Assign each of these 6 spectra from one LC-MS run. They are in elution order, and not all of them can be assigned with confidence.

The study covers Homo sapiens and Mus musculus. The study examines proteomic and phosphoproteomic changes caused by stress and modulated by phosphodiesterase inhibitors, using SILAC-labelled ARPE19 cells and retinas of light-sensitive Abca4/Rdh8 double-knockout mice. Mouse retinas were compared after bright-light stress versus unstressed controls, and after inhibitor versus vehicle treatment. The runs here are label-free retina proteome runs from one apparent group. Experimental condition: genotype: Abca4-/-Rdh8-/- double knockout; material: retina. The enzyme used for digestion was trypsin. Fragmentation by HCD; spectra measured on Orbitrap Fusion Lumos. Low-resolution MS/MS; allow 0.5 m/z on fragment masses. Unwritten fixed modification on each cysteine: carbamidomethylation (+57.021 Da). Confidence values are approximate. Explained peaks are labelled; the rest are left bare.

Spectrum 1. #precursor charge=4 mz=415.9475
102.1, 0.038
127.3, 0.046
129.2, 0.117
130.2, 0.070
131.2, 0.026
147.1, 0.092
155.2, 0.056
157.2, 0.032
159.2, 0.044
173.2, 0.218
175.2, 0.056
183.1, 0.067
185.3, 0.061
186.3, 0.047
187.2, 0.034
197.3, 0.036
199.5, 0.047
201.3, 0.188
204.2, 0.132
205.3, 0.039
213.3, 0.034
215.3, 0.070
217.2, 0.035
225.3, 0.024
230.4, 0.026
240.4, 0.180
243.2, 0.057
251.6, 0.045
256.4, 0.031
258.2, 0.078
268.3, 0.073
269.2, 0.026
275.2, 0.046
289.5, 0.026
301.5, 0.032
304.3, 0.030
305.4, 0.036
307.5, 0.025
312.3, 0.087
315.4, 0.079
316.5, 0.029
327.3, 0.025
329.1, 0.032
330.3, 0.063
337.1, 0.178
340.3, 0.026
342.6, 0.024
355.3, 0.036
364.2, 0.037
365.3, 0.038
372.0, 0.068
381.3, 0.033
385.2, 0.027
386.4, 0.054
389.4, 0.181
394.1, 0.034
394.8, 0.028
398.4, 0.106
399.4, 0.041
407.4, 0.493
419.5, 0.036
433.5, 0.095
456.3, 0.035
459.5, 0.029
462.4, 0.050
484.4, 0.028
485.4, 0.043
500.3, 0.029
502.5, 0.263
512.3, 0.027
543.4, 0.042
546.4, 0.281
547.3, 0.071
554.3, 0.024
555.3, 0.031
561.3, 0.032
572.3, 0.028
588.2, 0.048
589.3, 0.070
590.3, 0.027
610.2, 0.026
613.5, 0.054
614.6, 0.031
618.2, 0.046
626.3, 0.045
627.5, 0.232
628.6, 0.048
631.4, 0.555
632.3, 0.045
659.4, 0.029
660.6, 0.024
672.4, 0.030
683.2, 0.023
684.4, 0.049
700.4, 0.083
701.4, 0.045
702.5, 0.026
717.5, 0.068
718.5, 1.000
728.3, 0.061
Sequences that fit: no confident match

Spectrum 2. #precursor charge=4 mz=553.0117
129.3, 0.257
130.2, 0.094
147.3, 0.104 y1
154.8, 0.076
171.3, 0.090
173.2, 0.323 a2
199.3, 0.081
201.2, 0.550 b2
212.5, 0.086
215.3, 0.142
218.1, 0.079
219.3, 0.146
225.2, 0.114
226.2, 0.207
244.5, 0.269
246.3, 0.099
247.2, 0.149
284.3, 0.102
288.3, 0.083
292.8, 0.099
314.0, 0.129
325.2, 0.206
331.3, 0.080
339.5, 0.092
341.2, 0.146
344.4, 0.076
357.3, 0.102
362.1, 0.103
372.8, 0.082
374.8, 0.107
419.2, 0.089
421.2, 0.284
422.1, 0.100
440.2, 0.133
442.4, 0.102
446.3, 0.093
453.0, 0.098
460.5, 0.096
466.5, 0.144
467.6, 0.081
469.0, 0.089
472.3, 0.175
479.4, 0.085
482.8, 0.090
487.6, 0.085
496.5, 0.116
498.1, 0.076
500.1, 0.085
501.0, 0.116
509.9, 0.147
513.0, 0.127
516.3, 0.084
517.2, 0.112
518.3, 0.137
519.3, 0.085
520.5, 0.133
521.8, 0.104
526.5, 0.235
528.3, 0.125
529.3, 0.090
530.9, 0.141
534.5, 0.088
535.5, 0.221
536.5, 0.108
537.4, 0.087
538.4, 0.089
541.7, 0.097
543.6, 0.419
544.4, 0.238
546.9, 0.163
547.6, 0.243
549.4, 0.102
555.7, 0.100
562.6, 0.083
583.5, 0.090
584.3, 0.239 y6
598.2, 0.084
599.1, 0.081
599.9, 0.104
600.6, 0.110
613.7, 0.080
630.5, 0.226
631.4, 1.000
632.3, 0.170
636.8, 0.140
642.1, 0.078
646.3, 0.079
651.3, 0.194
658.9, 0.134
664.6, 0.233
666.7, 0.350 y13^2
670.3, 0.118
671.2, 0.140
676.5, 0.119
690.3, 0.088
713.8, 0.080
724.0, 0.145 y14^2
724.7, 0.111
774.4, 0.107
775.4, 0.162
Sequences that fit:
* AEVDMDTDAPQVSHKPGGEPK picked at isotope +1 [90%]
Mods: none
Bond coverage: 5 of 20
Order taken from the database: A1-E2, V3-T7, A9-K15, P16-P20

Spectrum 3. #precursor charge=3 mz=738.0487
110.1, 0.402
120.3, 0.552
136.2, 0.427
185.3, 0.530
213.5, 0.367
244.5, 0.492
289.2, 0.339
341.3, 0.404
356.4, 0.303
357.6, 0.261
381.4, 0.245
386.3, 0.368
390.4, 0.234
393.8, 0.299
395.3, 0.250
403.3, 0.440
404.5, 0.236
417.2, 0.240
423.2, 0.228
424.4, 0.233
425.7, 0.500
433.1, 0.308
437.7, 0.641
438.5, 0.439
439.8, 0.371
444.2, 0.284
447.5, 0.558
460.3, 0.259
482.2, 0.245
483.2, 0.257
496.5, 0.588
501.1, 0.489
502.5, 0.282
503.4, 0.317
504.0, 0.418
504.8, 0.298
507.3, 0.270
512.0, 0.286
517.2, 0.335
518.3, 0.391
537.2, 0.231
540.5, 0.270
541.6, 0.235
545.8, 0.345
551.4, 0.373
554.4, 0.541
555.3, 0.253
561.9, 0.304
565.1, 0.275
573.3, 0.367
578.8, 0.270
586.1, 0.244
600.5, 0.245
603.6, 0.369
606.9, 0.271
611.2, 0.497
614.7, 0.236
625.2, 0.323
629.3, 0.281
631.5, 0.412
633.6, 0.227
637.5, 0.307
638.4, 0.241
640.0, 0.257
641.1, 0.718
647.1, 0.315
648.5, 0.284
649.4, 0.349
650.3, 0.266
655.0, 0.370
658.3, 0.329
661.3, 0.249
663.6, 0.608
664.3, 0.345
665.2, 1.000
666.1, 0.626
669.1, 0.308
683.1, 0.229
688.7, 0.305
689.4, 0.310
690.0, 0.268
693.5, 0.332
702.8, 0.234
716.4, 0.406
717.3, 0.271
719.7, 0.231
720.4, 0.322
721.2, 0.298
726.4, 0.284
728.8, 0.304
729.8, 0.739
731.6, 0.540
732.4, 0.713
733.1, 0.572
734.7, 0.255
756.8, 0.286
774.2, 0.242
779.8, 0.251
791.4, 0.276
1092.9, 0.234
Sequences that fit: unidentified

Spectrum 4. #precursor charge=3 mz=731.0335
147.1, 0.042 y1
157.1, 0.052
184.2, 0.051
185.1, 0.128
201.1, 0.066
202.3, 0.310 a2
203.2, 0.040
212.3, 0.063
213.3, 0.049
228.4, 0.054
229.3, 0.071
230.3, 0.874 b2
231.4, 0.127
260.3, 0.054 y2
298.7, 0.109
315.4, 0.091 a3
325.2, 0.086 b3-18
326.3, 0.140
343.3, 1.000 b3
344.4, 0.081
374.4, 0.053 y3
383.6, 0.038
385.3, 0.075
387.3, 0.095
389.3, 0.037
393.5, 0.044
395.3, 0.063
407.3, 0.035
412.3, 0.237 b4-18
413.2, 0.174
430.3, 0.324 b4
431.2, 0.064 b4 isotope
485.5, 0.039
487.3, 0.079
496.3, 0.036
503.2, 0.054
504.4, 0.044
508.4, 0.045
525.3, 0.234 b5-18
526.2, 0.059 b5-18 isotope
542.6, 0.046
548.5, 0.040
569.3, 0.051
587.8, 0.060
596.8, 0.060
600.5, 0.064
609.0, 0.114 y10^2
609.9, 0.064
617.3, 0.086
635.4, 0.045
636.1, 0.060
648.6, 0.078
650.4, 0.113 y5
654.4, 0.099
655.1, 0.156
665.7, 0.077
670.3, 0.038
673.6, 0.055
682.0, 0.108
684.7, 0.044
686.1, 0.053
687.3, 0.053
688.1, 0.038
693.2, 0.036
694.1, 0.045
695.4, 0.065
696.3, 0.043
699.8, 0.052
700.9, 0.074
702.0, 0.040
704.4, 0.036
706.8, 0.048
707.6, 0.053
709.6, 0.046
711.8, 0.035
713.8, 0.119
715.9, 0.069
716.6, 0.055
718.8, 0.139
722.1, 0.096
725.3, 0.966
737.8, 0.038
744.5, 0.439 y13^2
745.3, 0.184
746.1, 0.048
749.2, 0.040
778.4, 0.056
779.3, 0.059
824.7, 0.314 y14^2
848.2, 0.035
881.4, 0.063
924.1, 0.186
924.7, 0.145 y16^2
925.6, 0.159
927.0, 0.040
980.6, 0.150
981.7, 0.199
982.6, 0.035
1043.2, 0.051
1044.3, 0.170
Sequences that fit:
* NDLSICGTLHSVDQYLNIK picked at isotope +1 [85%]
* something else [15%]
Mods: only the fixed ones
Bond coverage: 10 of 18
Order taken from the database: N1-D2, G7-L9, H10-Q14, Y15-L16

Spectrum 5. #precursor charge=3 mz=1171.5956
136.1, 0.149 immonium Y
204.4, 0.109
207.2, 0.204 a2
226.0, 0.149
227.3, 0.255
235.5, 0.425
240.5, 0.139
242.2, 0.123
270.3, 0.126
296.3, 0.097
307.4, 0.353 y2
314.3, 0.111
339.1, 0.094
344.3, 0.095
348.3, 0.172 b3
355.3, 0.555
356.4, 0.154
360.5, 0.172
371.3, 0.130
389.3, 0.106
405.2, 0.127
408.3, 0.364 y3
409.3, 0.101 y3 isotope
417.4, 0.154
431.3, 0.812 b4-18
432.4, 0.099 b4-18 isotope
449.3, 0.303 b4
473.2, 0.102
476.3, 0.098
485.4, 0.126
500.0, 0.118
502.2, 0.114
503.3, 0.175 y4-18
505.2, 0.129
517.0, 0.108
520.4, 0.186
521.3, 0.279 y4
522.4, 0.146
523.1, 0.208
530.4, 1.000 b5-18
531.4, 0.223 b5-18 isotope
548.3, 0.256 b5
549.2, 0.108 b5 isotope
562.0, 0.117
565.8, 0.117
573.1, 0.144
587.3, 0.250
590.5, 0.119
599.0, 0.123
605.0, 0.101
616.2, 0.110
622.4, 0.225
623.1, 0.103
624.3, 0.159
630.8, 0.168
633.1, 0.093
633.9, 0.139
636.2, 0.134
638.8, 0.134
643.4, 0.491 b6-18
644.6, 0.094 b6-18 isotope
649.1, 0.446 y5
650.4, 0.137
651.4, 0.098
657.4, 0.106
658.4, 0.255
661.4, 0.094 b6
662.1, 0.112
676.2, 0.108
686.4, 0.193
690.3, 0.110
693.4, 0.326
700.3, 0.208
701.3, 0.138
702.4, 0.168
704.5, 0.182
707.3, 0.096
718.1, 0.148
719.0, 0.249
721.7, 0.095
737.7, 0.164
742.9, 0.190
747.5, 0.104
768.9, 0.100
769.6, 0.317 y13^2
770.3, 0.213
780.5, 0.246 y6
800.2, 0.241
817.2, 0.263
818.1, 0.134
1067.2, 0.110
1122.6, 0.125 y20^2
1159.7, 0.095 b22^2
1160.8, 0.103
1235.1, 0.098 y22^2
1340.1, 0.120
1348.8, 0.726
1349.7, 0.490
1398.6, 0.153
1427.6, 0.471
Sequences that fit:
* AYLTVLGVPEKPQISGFSSPVM[+15.9949]EGDLMQLTCK picked at isotope +1 [85%]
* something else [15%]
Mods: oxidation on M22
Bond coverage: 13 of 31
Order taken from the database: A1-L3, G7-E10, K11-P12, Q13-S19, P20-M22, E23-L26, C31-K32

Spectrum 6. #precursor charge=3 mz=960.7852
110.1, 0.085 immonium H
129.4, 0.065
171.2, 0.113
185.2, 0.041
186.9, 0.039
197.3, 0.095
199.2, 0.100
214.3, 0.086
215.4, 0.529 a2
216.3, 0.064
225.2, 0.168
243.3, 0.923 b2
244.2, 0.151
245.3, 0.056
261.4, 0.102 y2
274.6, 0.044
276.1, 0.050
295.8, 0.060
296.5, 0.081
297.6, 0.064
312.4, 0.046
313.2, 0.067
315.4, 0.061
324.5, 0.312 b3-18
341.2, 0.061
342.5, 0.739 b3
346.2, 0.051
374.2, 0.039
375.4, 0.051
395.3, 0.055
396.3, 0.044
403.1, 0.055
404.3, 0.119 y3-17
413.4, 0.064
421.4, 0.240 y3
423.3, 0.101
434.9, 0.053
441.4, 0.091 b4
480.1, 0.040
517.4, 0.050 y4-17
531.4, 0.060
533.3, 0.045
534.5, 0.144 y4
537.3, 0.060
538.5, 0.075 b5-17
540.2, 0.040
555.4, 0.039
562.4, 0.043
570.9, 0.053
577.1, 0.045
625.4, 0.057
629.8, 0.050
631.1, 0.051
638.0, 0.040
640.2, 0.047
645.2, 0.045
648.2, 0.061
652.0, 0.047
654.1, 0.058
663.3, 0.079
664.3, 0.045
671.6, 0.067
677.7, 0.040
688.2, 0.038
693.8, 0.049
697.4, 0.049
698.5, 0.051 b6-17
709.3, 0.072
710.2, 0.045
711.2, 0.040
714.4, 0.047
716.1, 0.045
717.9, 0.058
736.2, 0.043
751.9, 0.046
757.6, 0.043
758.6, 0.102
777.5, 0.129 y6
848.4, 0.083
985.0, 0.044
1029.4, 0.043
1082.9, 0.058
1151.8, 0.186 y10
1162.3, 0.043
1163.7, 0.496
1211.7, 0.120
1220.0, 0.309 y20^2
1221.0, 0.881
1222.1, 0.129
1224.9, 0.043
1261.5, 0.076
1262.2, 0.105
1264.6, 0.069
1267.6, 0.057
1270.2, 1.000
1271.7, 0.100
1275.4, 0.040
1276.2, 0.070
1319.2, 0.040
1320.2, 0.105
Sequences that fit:
* ELVVNCCTEFIHLISSEANEICNK picked at isotope +1 [90%]
Mods: only the fixed ones
Bond coverage: 8 of 23
Order taken from the database: E1-L2, N5-I14, S15-A18, N19-E20, N23-K24